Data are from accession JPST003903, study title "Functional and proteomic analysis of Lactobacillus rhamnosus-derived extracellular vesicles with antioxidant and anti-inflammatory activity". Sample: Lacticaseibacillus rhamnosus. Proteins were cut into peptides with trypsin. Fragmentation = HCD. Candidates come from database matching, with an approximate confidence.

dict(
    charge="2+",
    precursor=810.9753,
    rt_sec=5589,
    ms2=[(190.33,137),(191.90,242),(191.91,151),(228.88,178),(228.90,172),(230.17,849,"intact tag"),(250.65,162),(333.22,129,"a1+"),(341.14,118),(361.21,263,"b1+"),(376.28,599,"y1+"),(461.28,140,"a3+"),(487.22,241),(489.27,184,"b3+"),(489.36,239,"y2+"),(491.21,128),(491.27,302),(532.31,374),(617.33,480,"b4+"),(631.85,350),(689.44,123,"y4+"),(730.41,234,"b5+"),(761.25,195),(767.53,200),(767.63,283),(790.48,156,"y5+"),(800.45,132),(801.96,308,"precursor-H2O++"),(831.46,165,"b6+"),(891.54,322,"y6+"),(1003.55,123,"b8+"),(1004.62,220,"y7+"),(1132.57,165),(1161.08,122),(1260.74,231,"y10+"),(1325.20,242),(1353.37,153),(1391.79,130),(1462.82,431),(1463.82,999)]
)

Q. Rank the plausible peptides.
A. {"(tmt)-MGAQITTAEIK(tmt)": 0.99}

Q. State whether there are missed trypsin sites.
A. None.